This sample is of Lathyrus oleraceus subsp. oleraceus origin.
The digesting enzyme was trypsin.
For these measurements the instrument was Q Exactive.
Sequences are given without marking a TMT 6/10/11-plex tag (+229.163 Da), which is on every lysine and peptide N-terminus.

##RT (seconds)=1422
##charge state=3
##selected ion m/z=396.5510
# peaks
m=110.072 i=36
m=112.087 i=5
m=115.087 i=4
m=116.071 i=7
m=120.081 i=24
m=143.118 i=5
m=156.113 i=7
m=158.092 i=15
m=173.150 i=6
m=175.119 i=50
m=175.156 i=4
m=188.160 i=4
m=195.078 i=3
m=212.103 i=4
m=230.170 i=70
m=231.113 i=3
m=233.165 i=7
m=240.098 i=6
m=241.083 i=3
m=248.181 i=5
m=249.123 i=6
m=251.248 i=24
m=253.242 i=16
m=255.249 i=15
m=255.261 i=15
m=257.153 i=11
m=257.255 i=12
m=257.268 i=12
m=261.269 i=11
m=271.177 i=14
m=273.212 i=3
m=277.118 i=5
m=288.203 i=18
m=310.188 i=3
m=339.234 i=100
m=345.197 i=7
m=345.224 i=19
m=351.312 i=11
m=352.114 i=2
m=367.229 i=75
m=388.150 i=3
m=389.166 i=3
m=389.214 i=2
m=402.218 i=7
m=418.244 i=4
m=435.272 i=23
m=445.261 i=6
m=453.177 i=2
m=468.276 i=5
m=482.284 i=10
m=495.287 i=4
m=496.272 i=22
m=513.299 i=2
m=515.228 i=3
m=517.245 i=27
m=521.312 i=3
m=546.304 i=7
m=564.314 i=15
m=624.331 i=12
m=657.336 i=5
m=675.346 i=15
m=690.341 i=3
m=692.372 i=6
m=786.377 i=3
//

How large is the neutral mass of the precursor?
It is 1186.631 Da, since (m/z − 1.00728) × 3 gives that value.

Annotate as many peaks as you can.
y1 +R at 175.119, y2 +L at 288.203, y3 +F at 435.272, y4 +E at 564.314, y5 +Q at 692.372, b1 +H at 367.229, b2 +E at 496.272, b3 +Q at 624.331, y1-NH3 at 158.092, y2-NH3 at 271.177, y3-NH3 at 418.244, y4-H2O at 546.304, y5-NH3 at 675.346, a1 at 339.234, a2 at 468.276, int(EF-CO) at 249.123, int(EF) at 277.118, imm. H at 110.072, imm. R-NH3 at 112.087, imm. F at 120.081, cleaved tag at 230.170

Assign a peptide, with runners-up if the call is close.
HEQEFLR
Reliability: 99%
Runners-up: nothing close

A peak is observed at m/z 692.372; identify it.
The signal at m/z 692.372 is annotated y5: the last 5 residues (QEFLR), charge 1+.

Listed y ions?
y1, y2, y3, y4 and y5.